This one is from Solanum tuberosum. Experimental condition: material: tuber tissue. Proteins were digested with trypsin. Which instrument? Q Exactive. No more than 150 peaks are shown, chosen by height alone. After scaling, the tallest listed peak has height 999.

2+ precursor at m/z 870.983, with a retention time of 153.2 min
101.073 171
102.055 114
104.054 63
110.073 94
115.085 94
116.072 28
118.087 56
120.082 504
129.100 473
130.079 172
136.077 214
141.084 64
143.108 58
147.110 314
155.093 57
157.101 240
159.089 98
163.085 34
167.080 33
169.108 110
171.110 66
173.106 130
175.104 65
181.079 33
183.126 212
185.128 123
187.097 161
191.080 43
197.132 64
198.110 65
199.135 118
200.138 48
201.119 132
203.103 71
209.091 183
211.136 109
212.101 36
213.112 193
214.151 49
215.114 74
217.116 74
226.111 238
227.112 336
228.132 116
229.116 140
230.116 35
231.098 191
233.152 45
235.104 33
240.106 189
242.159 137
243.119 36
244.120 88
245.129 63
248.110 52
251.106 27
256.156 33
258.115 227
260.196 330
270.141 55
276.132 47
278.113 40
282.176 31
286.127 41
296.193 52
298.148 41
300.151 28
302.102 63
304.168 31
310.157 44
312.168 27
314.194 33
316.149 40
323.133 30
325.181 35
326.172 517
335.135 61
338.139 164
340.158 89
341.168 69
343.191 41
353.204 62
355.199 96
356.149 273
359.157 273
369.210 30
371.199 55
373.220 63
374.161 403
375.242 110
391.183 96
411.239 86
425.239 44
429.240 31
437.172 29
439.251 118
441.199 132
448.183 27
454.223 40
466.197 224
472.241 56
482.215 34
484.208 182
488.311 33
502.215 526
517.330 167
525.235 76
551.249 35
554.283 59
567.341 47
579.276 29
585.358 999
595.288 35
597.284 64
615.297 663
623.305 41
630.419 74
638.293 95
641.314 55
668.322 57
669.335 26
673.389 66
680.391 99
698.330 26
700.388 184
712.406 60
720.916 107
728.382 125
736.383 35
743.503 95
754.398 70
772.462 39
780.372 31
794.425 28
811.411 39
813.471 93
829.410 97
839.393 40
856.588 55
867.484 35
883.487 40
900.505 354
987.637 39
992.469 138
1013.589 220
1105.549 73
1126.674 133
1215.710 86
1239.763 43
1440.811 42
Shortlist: {"[+42.0106]-TTEQLLLSIDPLDLK": "99%"}
Mods: acetylation on the N-terminus
Calculated monoisotopic mass: 1739.9557 Da
Cleavages seen: 10 of 14
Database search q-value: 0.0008
Order not shown by the fragments: T1-Q4, L12-D13
Annotated peaks: 147.11: y1, 260.20: y2, 488.31: y4, 585.36: y5, 700.39: y6, 813.47: y7, 900.51: y8, 1013.59: y9, 1126.67: y10, 1239.76: y11, 502.22: b4, 615.30: b5, 728.38: b6, 356.15: b3-H2O, 484.21: b4-H2O, 597.28: b5-H2O, 116.07: a1, 217.12: a2, 316.15: SID internal, 326.17: IDP internal, 359.16: TEQ internal, 441.20: DPLD internal, 472.24: TEQL internal, 102.06: immonium E